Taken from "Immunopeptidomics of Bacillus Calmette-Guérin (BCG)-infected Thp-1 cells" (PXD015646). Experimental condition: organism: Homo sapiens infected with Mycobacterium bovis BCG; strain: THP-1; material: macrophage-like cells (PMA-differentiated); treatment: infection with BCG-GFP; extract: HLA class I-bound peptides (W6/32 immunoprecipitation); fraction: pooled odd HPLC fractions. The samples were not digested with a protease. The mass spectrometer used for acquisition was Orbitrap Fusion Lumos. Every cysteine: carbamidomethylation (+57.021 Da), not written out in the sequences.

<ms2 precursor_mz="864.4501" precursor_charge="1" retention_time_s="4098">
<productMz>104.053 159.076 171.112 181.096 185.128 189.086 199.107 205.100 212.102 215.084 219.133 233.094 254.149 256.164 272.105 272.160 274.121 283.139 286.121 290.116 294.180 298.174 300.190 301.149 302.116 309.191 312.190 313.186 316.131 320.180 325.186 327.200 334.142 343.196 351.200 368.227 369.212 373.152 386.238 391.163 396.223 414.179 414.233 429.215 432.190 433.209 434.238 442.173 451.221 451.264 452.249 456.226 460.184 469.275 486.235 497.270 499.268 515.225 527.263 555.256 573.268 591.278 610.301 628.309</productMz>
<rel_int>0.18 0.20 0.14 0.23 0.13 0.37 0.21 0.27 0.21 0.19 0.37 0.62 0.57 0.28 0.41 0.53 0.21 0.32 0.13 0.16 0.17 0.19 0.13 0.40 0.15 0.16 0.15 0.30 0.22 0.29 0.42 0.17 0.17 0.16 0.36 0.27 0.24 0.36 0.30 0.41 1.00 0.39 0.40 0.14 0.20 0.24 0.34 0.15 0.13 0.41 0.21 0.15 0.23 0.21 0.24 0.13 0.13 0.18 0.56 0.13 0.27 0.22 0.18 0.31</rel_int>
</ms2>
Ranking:
- AALGTMTSL	0.85
- AAIASMLTS	0.10
The evidence is split between these peptides.
Modified residues: none
Monoisotopic mass: 863.4423 Da
Matched intensity: 42%
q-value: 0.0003
Peak annotations, taking the likeliest candidate:
  396.223 b5-H2O
  254.149 int(LGT-H2O)
  527.263 b6-H2O
  272.160 int(LGT)
  272.105 int(GTM-H2O)
  391.163 int(GTMT)
  414.233 b5
  219.133 y2
  628.309 b7-H2O
  386.238 a5
  313.186 b4
  320.180 y3
  256.164 b3
  433.209 y4-H2O
  316.131 int(TMT-H2O)
  591.278 y6-H2O
  104.053 immonium M
  334.142 int(TMT)
  290.116 int(GTM)
  343.196 int(ALGT)
  451.221 y4